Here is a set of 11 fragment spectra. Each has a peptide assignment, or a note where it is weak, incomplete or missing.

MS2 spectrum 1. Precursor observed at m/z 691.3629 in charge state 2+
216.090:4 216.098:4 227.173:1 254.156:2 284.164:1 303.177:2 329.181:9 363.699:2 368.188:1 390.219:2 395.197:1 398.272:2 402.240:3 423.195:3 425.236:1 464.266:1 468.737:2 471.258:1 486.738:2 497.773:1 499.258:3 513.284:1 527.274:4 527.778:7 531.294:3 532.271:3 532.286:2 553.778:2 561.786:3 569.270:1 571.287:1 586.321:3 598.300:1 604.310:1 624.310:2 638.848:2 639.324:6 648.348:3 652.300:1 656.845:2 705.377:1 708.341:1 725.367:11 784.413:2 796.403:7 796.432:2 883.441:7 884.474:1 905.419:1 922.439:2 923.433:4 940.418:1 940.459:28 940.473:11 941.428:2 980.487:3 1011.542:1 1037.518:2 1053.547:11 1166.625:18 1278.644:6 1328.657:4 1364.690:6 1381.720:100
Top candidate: SQLLGSAH[Carbamidomethyl]EVQR - moderate, 70%
Assigned peaks: b2 216.098, y2 303.177, b3 329.181, y3 402.240, int. H[Carbamidomethyl]EV 423.195, b4-NH3 425.236, y4-H2O 513.284, y9++ 527.274, y4 531.294, b6 586.321, b11++ 604.310, y11-H2O++ 638.848, y11-NH3++ 639.324, y5-NH3 708.341, y5 725.367, y6 796.403, y7 883.441, y8-H2O 922.439, y8-NH3 923.433, y8 940.459, b9 980.487, y9 1053.547, y10 1166.625, parent 1381.720

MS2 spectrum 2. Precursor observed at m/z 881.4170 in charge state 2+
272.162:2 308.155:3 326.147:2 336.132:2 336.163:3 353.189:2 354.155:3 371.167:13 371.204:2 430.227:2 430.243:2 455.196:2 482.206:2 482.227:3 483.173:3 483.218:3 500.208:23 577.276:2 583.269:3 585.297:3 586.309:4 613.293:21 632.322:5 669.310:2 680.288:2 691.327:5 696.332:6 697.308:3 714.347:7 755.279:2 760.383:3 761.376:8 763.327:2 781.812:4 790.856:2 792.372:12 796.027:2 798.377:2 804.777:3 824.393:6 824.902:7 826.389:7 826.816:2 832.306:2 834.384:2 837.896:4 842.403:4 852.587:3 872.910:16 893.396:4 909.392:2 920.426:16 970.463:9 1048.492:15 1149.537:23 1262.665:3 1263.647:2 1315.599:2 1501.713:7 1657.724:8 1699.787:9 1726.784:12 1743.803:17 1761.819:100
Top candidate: [Carbamidomethyl]-GQQELTQQTNEETAK - moderate, 70%
Assigned peaks: b3 371.167, y4-H2O 430.227, b4-H2O 482.206, b4 500.208, y5 577.276, a5 585.297, b5 613.293, y6 691.327, y12++ 696.332, b6-NH3 697.308, b6 714.347, y7 792.372, y14++ 824.393, y14++ isotope 824.902, b7 842.403, parent-NH3++ 872.910, y8 920.426, b8 970.463, y9 1048.492, y10 1149.537, y13-H2O 1501.713, parent 1761.819

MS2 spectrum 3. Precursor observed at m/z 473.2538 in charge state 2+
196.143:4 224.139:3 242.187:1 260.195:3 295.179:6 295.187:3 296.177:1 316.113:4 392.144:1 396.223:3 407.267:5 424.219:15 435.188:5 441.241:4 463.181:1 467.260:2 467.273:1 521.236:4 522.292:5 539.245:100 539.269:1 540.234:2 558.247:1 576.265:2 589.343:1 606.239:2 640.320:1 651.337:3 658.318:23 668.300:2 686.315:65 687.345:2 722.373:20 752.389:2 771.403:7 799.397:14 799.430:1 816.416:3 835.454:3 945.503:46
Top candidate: no reliable match

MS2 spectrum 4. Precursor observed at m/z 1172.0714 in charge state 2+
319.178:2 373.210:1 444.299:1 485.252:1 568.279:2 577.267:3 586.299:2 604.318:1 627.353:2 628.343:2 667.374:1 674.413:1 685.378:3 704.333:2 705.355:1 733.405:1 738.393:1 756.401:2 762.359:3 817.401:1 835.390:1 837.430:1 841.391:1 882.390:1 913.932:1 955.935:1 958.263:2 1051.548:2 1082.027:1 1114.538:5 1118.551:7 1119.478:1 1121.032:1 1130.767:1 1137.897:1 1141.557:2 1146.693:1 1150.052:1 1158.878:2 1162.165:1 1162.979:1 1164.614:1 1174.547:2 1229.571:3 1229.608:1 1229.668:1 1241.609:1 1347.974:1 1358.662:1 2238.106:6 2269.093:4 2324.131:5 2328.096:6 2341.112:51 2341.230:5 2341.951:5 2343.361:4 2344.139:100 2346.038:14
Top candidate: [Carbamidomethyl]-WQLTVATEQPELEGPPDGYR - weak, 40%
Assigned peaks: b3 485.252, b4-H2O 568.279, b4 586.299, b5 685.378, y6 704.333, b6-H2O 738.393, b6 756.401, b9 1114.538, y11 1229.571

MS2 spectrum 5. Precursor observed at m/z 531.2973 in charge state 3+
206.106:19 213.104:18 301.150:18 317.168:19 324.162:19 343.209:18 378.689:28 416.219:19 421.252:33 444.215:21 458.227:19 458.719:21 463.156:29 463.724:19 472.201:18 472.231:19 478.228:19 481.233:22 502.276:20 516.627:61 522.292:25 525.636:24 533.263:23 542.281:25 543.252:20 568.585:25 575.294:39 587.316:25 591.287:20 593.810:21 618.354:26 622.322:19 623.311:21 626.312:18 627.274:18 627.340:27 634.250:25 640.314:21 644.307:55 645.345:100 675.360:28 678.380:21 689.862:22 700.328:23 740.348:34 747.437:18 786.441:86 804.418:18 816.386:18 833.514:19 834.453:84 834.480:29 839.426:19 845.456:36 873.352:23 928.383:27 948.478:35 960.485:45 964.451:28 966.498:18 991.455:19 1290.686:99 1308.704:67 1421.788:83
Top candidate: [Carbamidomethyl]-LLHSHISDTSVVVK - moderate, 80%; or LLH[Carbamidomethyl]SHISDTSVVVK - very weak, 10%
The site of the modification is ambiguous.
Assigned peaks, taking the likeliest candidate: b3 421.252, b5-H2O 627.340, b5 645.345, y7 747.437, y8 834.453, b7 845.456, b8 960.485, y12-H2O 1290.686, y12 1308.704, y13 1421.788

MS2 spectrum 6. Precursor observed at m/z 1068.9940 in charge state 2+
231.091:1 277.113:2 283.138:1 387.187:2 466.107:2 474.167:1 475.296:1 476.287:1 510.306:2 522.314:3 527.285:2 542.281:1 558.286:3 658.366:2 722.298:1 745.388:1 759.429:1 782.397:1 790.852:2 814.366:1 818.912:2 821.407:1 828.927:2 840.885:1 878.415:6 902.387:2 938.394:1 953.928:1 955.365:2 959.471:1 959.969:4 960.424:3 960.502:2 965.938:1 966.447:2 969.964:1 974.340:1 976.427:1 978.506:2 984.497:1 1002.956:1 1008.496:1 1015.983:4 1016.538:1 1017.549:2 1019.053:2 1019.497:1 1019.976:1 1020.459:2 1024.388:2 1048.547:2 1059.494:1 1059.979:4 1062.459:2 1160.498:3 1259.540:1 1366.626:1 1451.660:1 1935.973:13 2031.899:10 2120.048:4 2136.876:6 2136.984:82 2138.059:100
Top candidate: no peptide assigned

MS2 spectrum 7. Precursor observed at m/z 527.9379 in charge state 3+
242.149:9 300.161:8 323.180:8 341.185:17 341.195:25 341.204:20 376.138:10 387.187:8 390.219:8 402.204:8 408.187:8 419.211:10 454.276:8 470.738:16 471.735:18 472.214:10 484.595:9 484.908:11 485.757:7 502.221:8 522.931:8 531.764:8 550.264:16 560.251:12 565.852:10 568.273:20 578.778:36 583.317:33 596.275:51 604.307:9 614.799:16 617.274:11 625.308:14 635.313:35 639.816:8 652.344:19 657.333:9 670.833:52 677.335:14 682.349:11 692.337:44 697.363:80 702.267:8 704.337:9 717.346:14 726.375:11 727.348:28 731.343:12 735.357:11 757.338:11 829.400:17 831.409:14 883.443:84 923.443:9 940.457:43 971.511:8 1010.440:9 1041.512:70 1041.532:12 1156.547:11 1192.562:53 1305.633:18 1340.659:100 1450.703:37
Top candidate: LQALDTGWNELH[Carbamidomethyl]K - moderate, 70%
Assigned peaks: b2 242.149, y2 341.195, int. LDTG 387.187, y3 454.276, y7++ 470.738, y9++ 578.778, y4 583.317, b6-NH3 625.308, y10++ 635.313, y11++ 670.833, b7-NH3 682.349, y5 697.363, y6 883.443, y7-NH3 923.443, y7 940.457, y8 1041.512, y9 1156.547, y11 1340.659, y12-H2O 1450.703

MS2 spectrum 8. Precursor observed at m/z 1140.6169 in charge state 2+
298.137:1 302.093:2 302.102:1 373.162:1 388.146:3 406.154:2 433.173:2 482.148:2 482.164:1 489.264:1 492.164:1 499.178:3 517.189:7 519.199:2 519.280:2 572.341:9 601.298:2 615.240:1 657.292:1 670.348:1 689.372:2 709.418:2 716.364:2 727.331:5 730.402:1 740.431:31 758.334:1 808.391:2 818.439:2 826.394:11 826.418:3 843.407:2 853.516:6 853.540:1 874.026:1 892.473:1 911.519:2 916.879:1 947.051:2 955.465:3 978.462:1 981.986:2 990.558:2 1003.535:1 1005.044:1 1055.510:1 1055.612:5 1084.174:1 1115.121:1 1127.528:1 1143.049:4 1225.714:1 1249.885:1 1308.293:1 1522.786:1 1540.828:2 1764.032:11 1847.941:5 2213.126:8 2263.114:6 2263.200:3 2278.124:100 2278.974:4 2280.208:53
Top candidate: N[Deamidated]GESQPLVQTAVTTIPAPTNLK - moderate, 65%; or NGESQ[Deamidated]PLVQTAVTTIPAPTNLK - very weak, 25%
The site of the modification is ambiguous.
Assigned peaks, taking the likeliest candidate: b3 302.102, b5-H2O 499.178, b5 517.189, y5 572.341, b7 727.331, y7 740.431, b8-H2O 808.391, b8 826.394, y8 853.516, b10 1055.510, y10 1055.612, y12 1225.714, b15-H2O 1522.786, y17 1764.032, parent 2280.208

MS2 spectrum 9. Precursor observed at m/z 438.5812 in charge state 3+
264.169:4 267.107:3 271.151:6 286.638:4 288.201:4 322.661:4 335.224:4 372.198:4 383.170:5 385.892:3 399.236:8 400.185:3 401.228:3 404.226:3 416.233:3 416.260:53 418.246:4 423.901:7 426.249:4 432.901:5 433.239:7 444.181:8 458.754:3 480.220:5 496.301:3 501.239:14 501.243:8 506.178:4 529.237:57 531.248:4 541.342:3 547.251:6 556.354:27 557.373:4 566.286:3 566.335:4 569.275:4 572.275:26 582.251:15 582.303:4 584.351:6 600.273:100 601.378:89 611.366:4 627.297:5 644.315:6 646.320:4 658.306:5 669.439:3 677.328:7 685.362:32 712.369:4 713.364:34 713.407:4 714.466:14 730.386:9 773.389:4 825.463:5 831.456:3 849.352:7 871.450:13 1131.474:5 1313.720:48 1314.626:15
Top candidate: NREEAIK[Carbamidomethyl]QLR - strong, 90%
Mass error: +0.5 ppm | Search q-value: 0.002
Assigned peaks: b2 271.151, y2 288.201, a3 372.198, b3-NH3 383.170, y3-NH3 399.236, y3 416.260, parent-NH3+++ 432.901, parent-NH3+++ isotope 433.239, a4 501.243, b4 529.237, a5 572.275, y4-NH3 584.351, b5 600.273, y4 601.378, a6 685.362, b6 713.364, y5 714.466, parent 1313.720

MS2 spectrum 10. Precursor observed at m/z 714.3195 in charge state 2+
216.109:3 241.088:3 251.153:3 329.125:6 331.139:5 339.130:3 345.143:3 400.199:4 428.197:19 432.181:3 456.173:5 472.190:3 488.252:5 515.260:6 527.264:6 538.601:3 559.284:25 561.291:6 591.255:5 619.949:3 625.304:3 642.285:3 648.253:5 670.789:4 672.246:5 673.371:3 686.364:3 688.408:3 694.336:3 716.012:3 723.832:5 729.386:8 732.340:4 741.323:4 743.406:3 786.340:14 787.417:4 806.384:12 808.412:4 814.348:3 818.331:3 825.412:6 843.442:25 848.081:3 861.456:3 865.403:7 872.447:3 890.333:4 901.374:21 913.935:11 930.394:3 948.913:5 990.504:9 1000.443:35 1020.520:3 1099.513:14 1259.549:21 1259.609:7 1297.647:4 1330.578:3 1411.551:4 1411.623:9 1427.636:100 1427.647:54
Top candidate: PAC[Carbamidomethyl]VVDC[Carbamidomethyl]GTGYTK - very strong, 99%
Mass error: +1.7 ppm | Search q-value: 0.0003 | Termini: one end was not made by the enzyme
Assigned peaks: b3 329.125, a4 400.199, b4 428.197, b5 527.264, b6 642.285, y7 786.340, y8 901.374, y9 1000.443, y10 1099.513, y11 1259.549, y12 1330.578, parent 1427.636

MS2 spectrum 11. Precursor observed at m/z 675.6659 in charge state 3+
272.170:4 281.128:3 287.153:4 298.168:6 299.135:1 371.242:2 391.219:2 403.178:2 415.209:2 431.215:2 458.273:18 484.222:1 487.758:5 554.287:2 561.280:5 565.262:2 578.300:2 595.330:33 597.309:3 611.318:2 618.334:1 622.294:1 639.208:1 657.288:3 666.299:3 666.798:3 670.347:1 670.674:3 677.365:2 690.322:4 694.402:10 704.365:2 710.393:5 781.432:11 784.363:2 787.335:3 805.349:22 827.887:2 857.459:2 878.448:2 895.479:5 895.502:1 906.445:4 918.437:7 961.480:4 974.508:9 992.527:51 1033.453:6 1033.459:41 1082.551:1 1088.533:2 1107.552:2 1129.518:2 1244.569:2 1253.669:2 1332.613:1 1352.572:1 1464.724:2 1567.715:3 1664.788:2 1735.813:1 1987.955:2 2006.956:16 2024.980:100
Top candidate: [Carbamidomethyl]-FRAEEDIDPNSVHSVPR - moderate, 65%
Assigned peaks: y2 272.170, y5++ 298.168, int. PNS 299.135, y3 371.242, y7++ 391.219, b6++ 403.178, b3-NH3 415.209, y4 458.273, y9-H2O++ 487.758, y10++ 554.287, b4 561.280, y5-NH3 578.300, y5 595.330, int. PNSVHS 622.294, b11-H2O++ 657.288, b11++ 666.299, b11++ isotope 666.798, b5 690.322, y6 694.402, y7 781.432, b13++ 784.363, b6-H2O 787.335, b6 805.349, b14++ 827.887, y8-NH3 878.448, y8 895.479, b7 918.437, y9-H2O 974.508, y9 992.527, b8 1033.459, y10 1107.552, b10 1244.569, y13 1464.724, b13 1567.715, y15 1664.788, b15-H2O 1735.813, parent 2024.980

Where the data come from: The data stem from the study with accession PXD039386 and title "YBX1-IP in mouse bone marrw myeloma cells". In terms of species, the sample is from Mus musculus. Proteins interacting with YBX1 were immunoprecipitated from total lysate of mouse bone marrow myeloma cells using a YBX1 antibody and identified by mass spectrometry. Sample conditions: material: bone marrow myeloma cells; treatment: immunoprecipitation with anti-YBX1 antibody; extract: YBX1 immunoprecipitate, in-gel trypsin digest. The protein sample was treated with trypsin for digestion. The spectra come from Q Exactive HF, and fragmentation was by CID.